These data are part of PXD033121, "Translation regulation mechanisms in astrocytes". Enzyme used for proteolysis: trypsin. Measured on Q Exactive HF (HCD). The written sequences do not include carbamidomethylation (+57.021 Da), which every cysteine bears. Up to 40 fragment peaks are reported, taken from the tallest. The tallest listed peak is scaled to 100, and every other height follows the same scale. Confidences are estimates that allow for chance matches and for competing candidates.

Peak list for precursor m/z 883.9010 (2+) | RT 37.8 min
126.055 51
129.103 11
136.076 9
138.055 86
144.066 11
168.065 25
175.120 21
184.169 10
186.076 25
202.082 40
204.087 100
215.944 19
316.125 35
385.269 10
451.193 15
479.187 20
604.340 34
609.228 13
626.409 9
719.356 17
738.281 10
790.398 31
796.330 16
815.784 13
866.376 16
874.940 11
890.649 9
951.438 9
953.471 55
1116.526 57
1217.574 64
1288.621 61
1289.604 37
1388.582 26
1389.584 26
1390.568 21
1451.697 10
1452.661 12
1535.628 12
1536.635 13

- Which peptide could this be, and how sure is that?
  SNNYATYYADSVKDR
Assignment confidence: 99%
Next best: none

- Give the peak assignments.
  - 1217.57: y10
- 1288.62: y11
- 1116.53: y9
- 953.47: y8
- 202.08: b2
- 316.13: b3
- 604.34: y5
- 790.40: y7
- 175.12: y1
- 479.19: b4
- 719.36: y6
- 796.33: b7-18
- 451.19: a4
- 1451.70: y12
- 136.08: imm. Y

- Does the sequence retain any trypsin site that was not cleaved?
  The peptide has 1, after K13.